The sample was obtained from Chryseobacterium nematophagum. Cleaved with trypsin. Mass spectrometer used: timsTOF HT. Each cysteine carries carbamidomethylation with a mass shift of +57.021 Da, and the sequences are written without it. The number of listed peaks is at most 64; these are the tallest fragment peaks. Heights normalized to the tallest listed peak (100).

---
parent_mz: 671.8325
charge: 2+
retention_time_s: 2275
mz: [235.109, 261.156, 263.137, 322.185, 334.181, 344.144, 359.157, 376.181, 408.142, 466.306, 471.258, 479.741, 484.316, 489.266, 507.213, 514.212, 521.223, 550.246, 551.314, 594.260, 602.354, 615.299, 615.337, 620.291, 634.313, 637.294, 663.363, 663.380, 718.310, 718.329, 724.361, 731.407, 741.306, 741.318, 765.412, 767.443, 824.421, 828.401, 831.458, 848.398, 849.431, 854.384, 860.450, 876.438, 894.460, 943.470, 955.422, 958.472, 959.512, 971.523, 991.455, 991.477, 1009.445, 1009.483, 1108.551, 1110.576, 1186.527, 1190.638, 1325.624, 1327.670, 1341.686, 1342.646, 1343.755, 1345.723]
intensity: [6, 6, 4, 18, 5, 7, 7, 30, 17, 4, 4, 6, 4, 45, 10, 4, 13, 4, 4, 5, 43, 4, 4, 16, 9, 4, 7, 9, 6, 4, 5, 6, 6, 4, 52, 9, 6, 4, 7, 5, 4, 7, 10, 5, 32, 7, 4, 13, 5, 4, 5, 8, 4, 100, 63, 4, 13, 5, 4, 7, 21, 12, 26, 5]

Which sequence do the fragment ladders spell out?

The neutral mass is 1341.650 Da for the 2+ precursor at m/z 671.8325.

y ions: C-terminus first, starting mass water plus a proton (19.018):
y2 261.156: +242.138 = a gap (could be E + L/I, or K + N, in either order)
y3 376.181: +115.025 = D
y4 489.266: +113.085 = L/I
y5 602.354: +113.088 = L/I
y6 765.412: +163.058 = Y
y7 894.460: +129.048 = perhaps E
y8 1009.483: +115.023 = D
y9 1108.551: +99.068 = V
Last y -> MH+ (whole peptide): 234.11 = a gap (could be A + Y, or F + S, or H + P, in either order)

b series, reading in from the N-terminus, initial value a proton (1.007):
b2 235.109: +234.102 = a gap (could be A + Y, or F + S, or H + P, in either order)
b3 334.181: +99.072 = V
b ion 741.306: +407.125 = residues left unassigned
b ion 854.384: +113.078 = L/I

Sequence with mass gaps: (234.102 Da)VD(129.048 Da)YLLD(242.138 Da). L is written for L/I.

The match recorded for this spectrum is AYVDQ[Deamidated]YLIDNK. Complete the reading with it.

234.102: AY, 234.100 by calculation
129.048: Q[Deamidated], 129.043 by calculation
242.138: NK, 242.138 by calculation
Its calculated mass is 1341.645 Da, and the precursor gives 1341.650.

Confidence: confident, 99%
Annotation: {"261.156": "y(2)", "376.181": "y(3)", "489.266": "y(4)", "602.354": "y(5)", "765.412": "y(6)", "894.460": "y(7)", "1009.483": "y(8)", "1108.551": "y(9)", "235.109": "b(2)", "334.181": "b(3)", "741.306": "b(6)", "854.384": "b(7)", "359.157": "y(3)-NH3", "471.258": "y(4)-H2O", "876.438": "y(7)-H2O", "991.477": "y(8)-H2O", "1342.646": "parent", "263.137": "YV internal", "344.144": "VDQ[Deamidated] internal", "408.142": "DQ[Deamidated]Y internal", "521.223": "DQ[Deamidated]YL internal"}